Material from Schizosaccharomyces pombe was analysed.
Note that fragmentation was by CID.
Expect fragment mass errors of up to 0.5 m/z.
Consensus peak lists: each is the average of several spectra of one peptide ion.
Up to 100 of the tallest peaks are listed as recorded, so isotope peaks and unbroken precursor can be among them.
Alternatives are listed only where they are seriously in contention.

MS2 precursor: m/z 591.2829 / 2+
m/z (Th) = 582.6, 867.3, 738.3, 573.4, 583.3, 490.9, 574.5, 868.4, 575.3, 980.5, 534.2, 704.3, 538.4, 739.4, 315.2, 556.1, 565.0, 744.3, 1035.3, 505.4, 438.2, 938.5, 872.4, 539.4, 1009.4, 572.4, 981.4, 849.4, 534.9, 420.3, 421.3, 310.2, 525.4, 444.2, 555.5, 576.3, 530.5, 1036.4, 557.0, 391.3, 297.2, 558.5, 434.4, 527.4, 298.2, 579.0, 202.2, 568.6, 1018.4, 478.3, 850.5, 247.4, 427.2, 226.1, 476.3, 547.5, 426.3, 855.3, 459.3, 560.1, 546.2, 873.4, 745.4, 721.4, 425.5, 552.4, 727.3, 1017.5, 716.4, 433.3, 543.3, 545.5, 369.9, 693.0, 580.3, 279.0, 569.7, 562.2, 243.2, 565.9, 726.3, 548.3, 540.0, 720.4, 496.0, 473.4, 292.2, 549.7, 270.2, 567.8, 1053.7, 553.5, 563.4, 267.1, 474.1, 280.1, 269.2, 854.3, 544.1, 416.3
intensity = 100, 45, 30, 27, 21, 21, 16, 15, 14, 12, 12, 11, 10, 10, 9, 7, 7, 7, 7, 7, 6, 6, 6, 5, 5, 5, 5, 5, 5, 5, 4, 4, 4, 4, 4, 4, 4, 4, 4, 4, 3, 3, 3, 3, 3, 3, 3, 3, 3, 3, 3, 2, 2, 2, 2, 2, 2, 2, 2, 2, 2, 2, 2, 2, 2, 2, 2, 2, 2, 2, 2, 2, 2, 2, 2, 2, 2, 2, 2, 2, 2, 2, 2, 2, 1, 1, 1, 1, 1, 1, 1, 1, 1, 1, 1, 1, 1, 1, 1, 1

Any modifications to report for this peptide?
Negative.

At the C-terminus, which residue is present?
K (lysine).

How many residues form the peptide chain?
Residues: 9.

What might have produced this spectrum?
NSLEYHQYK
Confidence: 99%

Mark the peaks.
  582.6 parent-H2O²⁺
  867.3 y6
  738.3 y5
  490.9 y7²⁺
  868.4 y6 13C
  575.3 y4
  980.5 y7
  534.2 y8²⁺
  739.4 y5 13C
  315.2 b3
  744.3 b6
  438.2 y3
  872.4 b7
  981.4 y7 13C
  849.4 y6-H2O
  310.2 y2
  444.2 b4
  576.3 y4 13C
  297.2 b3-H2O
  202.2 b2
  1018.4 b8-NH3
  850.5 y6-H2O 13C
  427.2 b4-NH3
  855.3 b7-NH3
  873.4 b7 13C
  745.4 b6 13C

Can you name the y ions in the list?
y2, y3, y4, y5, y6, y7 and y8.